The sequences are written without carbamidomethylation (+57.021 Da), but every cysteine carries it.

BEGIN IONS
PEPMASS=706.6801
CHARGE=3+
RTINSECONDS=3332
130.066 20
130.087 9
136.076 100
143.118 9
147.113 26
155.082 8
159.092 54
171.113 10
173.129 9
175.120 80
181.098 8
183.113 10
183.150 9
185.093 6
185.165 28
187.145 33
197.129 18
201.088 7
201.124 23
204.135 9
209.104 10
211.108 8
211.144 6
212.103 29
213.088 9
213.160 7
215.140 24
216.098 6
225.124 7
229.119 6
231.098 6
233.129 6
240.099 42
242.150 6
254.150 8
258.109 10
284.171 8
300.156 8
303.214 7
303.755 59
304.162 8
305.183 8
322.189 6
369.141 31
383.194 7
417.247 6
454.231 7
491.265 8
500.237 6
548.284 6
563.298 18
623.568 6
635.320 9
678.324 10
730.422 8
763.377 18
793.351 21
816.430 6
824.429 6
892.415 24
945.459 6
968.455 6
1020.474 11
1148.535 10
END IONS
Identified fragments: 175.120 -> y1 | 304.162 -> y2 | 417.247 -> y3 | 548.284 -> y4 | 635.320 -> y5 | 763.377 -> y6 | 892.415 -> y7 | 1020.474 -> y8 | 1148.535 -> y9 | 258.109 -> b2 | 500.237 -> b4 | 240.099 -> b2-H2O | 369.141 -> b3-H2O
Best candidate: EQELQQTLQQEQSMLER
How sure: very high, 99%
Next best: none
Mods: none; Molecular formula: C86H144N26O34S; Mass error: +5.9 ppm; Explained intensity: 26%; Bond coverage: 11 of 16; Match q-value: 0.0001; Source protein: Plectin (PLEC, A0A9L0RSR0); Position in protein: 2292-2308; Residues the ladder does not order: E1-Q2, E3-L4, Q5-L8

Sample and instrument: This one is from Equus caballus. The proteins underwent trypsin digestion. Source instrument: Q Exactive HF.